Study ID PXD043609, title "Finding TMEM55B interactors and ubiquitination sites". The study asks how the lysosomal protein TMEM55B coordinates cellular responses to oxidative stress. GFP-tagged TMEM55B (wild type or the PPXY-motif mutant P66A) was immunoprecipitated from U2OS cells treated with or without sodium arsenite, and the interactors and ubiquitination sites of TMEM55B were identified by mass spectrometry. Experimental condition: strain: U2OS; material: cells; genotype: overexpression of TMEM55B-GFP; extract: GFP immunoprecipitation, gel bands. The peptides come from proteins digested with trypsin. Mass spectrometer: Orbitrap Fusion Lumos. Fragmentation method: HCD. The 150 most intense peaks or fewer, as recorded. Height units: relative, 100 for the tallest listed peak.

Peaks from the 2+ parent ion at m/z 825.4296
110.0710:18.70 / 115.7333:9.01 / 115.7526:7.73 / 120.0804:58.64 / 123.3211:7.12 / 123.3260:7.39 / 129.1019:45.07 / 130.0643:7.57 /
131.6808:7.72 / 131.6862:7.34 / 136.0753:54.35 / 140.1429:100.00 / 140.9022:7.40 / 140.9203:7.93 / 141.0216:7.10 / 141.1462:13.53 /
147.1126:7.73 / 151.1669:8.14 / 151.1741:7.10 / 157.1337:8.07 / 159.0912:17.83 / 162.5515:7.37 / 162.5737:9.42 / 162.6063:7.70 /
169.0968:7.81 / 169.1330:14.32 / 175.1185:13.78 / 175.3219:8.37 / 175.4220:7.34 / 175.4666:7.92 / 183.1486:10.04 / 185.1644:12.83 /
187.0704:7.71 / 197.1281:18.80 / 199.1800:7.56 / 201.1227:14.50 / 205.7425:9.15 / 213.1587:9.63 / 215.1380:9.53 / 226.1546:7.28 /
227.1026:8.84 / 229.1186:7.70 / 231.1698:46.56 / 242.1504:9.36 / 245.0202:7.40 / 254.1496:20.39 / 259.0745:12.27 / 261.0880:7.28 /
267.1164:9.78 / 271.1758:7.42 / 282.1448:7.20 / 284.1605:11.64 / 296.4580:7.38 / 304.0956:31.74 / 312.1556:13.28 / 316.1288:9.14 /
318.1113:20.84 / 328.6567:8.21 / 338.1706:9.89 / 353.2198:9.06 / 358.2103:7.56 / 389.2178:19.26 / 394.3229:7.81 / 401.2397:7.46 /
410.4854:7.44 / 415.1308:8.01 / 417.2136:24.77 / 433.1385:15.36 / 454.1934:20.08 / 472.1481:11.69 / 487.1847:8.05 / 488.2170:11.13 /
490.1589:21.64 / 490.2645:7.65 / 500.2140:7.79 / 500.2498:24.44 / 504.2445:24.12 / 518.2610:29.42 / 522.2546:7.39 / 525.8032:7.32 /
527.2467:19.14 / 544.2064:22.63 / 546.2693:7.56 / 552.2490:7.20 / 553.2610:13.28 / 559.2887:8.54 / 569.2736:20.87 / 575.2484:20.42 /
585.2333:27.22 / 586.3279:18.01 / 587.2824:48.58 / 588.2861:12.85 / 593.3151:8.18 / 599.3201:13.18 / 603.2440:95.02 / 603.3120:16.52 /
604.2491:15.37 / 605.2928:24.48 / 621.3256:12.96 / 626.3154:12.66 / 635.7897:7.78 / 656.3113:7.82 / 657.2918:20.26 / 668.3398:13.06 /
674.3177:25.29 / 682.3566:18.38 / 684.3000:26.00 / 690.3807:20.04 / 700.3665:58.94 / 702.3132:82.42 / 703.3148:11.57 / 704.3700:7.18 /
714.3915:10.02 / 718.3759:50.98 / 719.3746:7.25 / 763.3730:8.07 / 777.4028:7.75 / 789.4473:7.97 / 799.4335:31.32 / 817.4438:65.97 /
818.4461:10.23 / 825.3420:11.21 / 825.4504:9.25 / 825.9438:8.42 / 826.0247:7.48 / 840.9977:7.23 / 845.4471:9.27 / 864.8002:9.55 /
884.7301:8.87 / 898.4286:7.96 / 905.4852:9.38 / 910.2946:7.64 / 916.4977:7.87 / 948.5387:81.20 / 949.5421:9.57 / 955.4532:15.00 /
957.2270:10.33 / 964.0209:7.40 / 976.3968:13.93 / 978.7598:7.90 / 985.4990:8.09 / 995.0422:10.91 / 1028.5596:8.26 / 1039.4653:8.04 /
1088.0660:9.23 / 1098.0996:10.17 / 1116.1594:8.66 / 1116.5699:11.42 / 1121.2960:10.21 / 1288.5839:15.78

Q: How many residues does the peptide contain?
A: Its length is 16 residues.

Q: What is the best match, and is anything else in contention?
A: DGMEGLVPVGYTSLVL (0.99)

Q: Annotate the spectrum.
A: 603.24: b6 | 702.31: b7 | 948.54: y9 | 136.08: immonium Y | 231.17: y2 | 304.10: b3 | 518.26: int. PVGYT | 585.23: b6-H2O | 684.30: b7-H2O | 674.32: a7 | 417.21: int. PVGY | 605.29: int. PVGYTS | 490.16: b5 | 318.11: int. GME | 575.25: a6 | 254.15: int. PVG | 1288.58: b13-H2O | 604.25: b6 M+1 | 433.14: b4 | 955.45: b10 | 472.15: b5-H2O | 703.31: b7 M+1 | 213.16: y2-H2O | 949.54: y9 M+1 | 353.22: int. VPVG | 415.13: b4-H2O | 898.43: b9 | 401.24: int. TSLV

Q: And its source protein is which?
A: AP-4 complex accessory subunit RUSC1 (RUSC1, Q9BVN2), residues 887 to 902.

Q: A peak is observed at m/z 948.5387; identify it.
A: The ion y9 gives the peak at m/z 948.5387; it corresponds to the last 9 residues (PVGYTSLVL), charge 1+.

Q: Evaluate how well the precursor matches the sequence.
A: Taking 825.4264 as the calculated m/z, the error equals +3.9 ppm.

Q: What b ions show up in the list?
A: b3, b4, b5, b6, b7, b9 and b10.